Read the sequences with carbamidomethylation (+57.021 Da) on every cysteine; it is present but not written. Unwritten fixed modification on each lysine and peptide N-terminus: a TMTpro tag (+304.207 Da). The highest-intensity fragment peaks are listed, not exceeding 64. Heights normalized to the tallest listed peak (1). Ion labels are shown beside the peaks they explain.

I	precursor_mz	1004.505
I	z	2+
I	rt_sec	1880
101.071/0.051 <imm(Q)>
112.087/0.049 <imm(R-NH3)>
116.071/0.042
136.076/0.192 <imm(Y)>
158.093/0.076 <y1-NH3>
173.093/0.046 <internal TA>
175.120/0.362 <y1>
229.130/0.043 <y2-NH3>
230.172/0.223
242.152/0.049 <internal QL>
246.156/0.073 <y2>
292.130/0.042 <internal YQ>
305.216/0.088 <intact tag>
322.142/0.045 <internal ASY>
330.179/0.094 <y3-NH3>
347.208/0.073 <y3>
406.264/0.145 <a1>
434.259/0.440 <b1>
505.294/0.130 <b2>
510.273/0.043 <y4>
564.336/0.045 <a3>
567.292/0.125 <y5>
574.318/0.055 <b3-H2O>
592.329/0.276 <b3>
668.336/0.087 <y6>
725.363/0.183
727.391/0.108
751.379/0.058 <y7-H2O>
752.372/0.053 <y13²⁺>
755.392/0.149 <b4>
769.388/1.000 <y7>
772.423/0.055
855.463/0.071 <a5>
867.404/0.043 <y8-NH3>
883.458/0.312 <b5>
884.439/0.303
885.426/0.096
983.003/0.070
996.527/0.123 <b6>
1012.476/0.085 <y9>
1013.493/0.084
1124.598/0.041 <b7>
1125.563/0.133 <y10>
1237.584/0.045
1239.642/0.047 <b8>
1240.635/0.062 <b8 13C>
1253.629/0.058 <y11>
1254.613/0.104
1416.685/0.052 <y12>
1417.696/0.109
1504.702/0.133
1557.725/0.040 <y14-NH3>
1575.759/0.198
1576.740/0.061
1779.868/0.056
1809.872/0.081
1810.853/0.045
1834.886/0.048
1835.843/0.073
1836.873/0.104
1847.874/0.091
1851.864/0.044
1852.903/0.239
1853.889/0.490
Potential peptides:
#1 EASYQLQDTTGYTAR 0.99
Calculated mass: 2006.9870 Da
Explained intensity: 62%
Cleavages seen: 14 of 14
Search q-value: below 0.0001
From protein: IQ motif and SEC7 domain-containing protein 2 (Iqsec2, Q5DU25)
Residues the ladder does not order: none

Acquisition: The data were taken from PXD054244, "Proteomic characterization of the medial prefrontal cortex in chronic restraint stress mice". The sample was obtained from Mus musculus. Protease: trypsin. Analysis was carried out on Orbitrap Fusion Lumos.